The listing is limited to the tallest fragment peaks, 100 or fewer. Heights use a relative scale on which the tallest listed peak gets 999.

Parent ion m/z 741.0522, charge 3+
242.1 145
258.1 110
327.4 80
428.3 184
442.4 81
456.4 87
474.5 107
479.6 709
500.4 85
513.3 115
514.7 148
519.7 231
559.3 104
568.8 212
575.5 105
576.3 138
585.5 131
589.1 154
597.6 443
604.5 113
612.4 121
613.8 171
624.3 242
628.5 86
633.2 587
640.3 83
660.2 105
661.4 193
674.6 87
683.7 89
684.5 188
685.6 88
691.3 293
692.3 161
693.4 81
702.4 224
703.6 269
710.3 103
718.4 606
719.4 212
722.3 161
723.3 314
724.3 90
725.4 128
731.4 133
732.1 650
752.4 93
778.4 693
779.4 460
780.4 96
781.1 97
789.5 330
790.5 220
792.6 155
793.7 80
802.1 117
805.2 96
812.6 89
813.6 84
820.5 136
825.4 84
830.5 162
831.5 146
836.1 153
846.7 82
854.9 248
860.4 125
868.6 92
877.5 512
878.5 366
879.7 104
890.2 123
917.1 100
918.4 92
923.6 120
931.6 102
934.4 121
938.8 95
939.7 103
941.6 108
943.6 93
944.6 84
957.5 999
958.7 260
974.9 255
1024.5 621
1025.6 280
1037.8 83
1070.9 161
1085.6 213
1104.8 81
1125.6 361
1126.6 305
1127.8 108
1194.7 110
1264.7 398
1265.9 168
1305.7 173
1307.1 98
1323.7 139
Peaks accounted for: 661.4 y6, 718.4 y7 +G, 789.5 y8 +A, 860.4 y9 +A, 957.5 y10 +P, 479.6 y10^2, 1085.6 y12 +GA, 792.6 b8, 923.6 b9 +M, 568.8 b11^2 +NV, 597.6 b12^2 +G, 1264.7 b13 +A, 633.2 b13^2, 752.4 b16^2 +PAA, 781.1 b17^2 +G, 846.7 b18^2 +M, 1024.5 b22^2, 719.4 y7 iso1, 793.7 b8 iso1, 958.7 y10 iso1
Possible peptides:
- [Carbamidomethyl]-GGLHTVAVMNVGAPAAGMNAAVR, unlikely
- GGLH[Carbamidomethyl]TVAVMNVGAPAAGMNAAVR, unlikely
Measured neutral mass: 2220.135 Da

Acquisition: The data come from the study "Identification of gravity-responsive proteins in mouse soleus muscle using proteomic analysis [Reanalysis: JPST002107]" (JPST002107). Sample origin: Mus musculus. Sample conditions: strain: C57BL/6J; material: soleus muscle; treatment: spaceflight. Protease: trypsin. Spectrometer: LTQ Orbitrap Elite. The fragment scans are low resolution (about ±0.5 m/z).